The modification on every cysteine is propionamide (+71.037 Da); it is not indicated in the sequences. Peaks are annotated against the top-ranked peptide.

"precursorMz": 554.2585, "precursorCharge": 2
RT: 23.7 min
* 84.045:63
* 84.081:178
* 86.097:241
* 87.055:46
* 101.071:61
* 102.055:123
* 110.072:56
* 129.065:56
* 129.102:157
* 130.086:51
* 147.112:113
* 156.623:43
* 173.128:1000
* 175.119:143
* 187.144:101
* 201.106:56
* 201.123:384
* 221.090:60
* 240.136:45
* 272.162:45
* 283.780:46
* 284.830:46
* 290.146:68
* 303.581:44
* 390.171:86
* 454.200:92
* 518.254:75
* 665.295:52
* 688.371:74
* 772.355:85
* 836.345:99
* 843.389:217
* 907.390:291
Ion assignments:
175.119: y1
290.146: y2
518.254: y4
665.295: y5
390.171: y6^2
836.345: y7
907.390: y8
454.200: y8^2
201.123: b2
272.162: b3
772.355: y7-CH4SO
843.389: y8-CH4SO
173.128: a2
101.071: internal AG-CO
129.065: internal AG
86.097: L/I immonium
87.055: N immonium
Hits:
- SIAGNM[Oxidation]DLDR 0.99
Monoisotopic mass: 1106.5026 Da
Error: -0.2 ppm
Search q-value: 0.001
Taxon: Bos taurus
Measured neutral mass: 1106.502 Da
Order not shown by the fragments: S1-I2, D7-L8

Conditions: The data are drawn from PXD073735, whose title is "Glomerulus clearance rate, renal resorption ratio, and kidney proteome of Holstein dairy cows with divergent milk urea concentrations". The sample comes from Bos taurus. The sample: strain: German Holstein; material: kidney cortex and medulla; medium: total mixed ration, 15% crude protein. The sample was digested using trypsin. Run on Q Exactive HF.